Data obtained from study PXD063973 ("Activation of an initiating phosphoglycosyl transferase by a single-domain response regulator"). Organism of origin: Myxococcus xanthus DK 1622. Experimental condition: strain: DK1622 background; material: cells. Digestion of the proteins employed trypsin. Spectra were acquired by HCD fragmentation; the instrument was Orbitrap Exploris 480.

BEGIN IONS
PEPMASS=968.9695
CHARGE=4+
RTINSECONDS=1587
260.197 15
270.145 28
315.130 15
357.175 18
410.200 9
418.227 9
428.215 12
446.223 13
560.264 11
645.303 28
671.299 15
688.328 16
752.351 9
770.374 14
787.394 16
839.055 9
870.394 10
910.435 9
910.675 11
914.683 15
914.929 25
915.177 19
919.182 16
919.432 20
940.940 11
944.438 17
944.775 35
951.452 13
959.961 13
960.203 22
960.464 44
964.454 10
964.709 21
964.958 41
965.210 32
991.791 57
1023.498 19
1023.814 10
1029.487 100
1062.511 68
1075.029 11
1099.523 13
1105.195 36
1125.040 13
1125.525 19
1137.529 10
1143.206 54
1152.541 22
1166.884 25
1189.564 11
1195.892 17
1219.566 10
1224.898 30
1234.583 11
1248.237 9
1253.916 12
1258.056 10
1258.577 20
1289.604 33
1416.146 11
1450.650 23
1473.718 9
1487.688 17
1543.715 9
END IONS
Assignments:
mz,ion
260.197,y2
1023.498,y9
1152.541,y10
1289.604,y11
645.303,y11²⁺
1473.718,y13
1125.040,y21²⁺
1189.564,y22²⁺
839.055,y23³⁺
1416.146,y26²⁺
944.438,y26³⁺
991.791,y28³⁺
1543.715,y29²⁺
1029.487,y29³⁺
1062.511,y30³⁺
1105.195,y31³⁺
1143.206,y32³⁺
1166.884,y33³⁺
1195.892,y34³⁺
1224.898,y35³⁺
1253.916,y36³⁺
446.223,b5
560.264,b6
688.328,b7
787.394,b8
270.145,b3-H2O
357.175,b4-H2O
428.215,b5-H2O
671.299,b7-NH3
770.374,b8-NH3
418.227,a5
964.454,precursor-H2O⁴⁺
964.709,precursor-NH3⁴⁺
944.775,y26³⁺ 13C
964.958,precursor-NH3⁴⁺ 13C
965.210,precursor-NH3⁴⁺ 13C2
Match: LSSSANQVLAASTQHETSSTEQAAAIHETTATMEELK
Estimated confidence: 99%
Mods: none; Elemental formula: C159H262N46O64S; Mass error: +2.8 ppm; Cleavages seen: 18 of 36; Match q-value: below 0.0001; Neutral mass: 3871.849 Da